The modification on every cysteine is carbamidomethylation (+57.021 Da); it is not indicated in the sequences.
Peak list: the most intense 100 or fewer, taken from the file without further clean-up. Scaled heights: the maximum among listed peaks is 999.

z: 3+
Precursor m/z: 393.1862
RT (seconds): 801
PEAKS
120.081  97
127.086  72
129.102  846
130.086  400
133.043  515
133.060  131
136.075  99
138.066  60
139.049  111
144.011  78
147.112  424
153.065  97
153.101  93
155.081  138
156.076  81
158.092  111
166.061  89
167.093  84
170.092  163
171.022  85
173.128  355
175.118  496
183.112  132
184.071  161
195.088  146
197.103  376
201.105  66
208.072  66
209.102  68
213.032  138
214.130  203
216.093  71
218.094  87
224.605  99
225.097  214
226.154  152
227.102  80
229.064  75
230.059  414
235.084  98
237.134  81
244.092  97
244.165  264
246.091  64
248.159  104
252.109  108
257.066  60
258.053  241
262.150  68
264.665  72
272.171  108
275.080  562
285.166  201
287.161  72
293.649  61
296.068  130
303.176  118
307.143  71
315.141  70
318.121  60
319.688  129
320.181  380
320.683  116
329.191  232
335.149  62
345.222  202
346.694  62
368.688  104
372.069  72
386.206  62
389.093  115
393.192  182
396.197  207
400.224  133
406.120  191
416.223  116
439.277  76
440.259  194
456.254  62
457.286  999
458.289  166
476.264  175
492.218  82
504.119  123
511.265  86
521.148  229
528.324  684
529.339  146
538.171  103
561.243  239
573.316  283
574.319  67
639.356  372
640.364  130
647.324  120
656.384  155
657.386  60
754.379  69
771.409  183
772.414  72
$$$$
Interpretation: NHSHEPMAVR
Confidence: very likely
Other candidates: -
Modifications: none | Elemental formula: C48H76N18O15S | Error: -7.7 ppm | Bond coverage: 5 of 9 | Protein match: Kinetochore-associated protein 1 (Kntc1, Q8C3Y4) | Protein positions: 1952-1961 | Organism: Mus musculus
Peaks accounted for: 175.118 y1+ +R, 345.222 y3+ +AV, 476.264 y4+ +M, 573.316 y5+ +P, 287.161 y5++, 252.109 b2+ +NH, 158.092 y1-NH3+, 235.084 b2-NH3+, 574.319 y5+ 13C
Likely co-fragmented peptide: CNMDQAGRPK [z=3] - 147.112 y1+, 244.165 y2+, 275.080 b2+, 406.120 b3+, 457.286 y4+, 521.148 b4+, 528.324 y5+, 656.384 y6+, 771.409 y7+

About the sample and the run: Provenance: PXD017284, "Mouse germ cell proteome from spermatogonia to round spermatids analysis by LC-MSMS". The material is from Mus musculus. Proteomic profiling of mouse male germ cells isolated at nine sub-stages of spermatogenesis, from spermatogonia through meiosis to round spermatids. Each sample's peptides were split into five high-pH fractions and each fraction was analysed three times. Recorded for this sample: material: male germ cells; fraction: fraction 1. The proteins had been digested by trypsin. For these measurements the instrument was Q Exactive HF and fragmentation was done by HCD.